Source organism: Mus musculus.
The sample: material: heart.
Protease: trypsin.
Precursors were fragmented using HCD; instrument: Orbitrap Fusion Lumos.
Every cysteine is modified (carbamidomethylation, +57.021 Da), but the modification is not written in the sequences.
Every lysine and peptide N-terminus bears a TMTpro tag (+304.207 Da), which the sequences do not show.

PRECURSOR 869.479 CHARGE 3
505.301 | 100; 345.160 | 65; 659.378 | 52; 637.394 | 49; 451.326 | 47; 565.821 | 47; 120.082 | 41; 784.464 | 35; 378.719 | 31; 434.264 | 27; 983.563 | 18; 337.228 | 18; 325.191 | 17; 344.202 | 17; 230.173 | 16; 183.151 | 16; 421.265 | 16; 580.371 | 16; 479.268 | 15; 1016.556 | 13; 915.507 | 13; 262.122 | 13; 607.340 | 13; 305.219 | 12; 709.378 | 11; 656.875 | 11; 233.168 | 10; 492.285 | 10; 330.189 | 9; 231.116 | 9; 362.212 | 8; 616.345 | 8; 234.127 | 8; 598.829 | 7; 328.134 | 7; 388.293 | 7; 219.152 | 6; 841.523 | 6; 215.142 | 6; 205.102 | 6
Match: EAPGPINFTVFLTMFGEK 0.99
PTMs: only the fixed ones
Elemental formula: C110[13C]14H190N22[15N]4O32S
Theoretical neutral mass: 2605.4111 Da
Share of listed intensity explained: 61%
Bond coverage: 10 of 17
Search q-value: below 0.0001
Ions assigned: 120.082: immonium F; 205.102: internal FG; 215.142: internal LT; 234.127: internal NF-CO; 262.122: internal NF; 305.219: intact tag; 325.191: internal PIN; 344.202: internal FLT-H2O; 362.212: internal FLT; 434.264: b1; 451.326: y1; 479.268: internal PGPIN; 505.301: b2; 580.371: y2; 637.394: y3; 659.378: b4; 784.464: y4; 915.507: y5; 983.563: b7; 1016.556: y6